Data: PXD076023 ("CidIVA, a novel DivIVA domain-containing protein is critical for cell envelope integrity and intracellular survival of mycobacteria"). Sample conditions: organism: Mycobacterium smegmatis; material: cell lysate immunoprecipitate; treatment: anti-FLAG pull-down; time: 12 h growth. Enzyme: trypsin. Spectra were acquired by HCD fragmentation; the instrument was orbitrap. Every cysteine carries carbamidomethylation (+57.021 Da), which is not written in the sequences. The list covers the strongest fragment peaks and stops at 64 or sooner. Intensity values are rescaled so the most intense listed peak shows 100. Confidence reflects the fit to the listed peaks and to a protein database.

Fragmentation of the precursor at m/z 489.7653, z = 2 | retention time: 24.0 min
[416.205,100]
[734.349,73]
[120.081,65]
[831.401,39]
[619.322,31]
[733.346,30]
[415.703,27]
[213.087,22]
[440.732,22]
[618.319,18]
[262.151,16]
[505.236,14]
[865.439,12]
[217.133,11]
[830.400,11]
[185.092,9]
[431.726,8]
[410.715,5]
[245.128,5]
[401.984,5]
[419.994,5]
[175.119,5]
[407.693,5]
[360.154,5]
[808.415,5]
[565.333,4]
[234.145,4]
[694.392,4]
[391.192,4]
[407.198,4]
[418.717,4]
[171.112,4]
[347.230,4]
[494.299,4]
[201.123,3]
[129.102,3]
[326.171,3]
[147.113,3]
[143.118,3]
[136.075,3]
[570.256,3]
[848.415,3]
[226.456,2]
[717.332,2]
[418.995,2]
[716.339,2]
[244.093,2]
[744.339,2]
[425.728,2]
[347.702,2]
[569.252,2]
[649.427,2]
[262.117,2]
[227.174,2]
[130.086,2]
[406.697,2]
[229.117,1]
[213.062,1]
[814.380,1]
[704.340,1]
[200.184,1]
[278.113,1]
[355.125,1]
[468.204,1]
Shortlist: {"LGNEAFLSK": "99%"}
PTMs: none
Molecular formula: C44H71N11O14
Monoisotopic mass: 977.5182 Da
Backbone bonds with an ion: 7 of 8
Observed mass: 977.516 Da
Order not fixed by the main ion series: N3-E4
What each peak is: 120.08 immonium F; 129.10 y1-H2O; 130.09 y1-NH3; 143.12 a2; 147.11 y1; 171.11 b2; 234.15 y2; 347.23 y3; 468.20 b5-NH3; 494.30 y4; 565.33 y5; 808.42 y7; 848.42 y8-NH3; 865.44 y8